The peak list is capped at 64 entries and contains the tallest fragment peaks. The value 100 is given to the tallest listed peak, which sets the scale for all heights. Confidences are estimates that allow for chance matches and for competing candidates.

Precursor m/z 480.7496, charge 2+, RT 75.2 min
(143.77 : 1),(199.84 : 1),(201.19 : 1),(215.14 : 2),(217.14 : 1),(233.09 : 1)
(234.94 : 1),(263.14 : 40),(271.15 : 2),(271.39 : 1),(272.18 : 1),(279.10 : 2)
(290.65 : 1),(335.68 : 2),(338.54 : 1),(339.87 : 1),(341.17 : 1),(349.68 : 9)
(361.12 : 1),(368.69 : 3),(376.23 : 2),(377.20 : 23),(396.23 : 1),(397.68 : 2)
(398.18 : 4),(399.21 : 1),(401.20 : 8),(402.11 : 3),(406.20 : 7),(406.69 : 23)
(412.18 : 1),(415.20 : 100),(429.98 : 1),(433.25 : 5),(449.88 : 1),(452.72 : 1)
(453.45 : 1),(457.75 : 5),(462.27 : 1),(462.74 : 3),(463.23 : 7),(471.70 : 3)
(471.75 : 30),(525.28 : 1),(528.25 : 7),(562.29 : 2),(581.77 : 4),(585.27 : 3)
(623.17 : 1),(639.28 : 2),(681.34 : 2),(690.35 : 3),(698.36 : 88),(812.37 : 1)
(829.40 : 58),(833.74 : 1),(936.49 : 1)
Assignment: NRQEGLMI, 0.99
Mods: none
Chemical formula: C39H69N13O13S
Theoretical neutral mass: 959.4859 Da
Intensity explained: 80%
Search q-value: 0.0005
Organism: Homo sapiens
Peak identities:
m/z 263.14: y2+
m/z 376.23: y3+
m/z 433.25: y4+
m/z 562.29: y5+
m/z 690.35: y6+
m/z 271.15: b2+
m/z 399.21: b3+
m/z 528.25: b4+
m/z 585.27: b5+
m/z 698.36: b6+
m/z 349.68: b6++
m/z 829.40: b7+
m/z 415.20: b7++
m/z 681.34: b6-NH3+
m/z 341.17: b6-NH3++
m/z 812.37: b7-NH3+
m/z 406.20: b7-H2O++
m/z 406.69: b7-NH3++
m/z 471.75: p-H2O++

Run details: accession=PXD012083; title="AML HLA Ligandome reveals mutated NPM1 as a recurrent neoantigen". The sample originates from Homo sapiens. Recorded for this sample: material: peripheral blood mononuclear cells; clinical group: acute myeloid leukemia; extract: HLA-bound peptides (immunoprecipitation). Digestion enzyme: none used. Dissociation method: CID.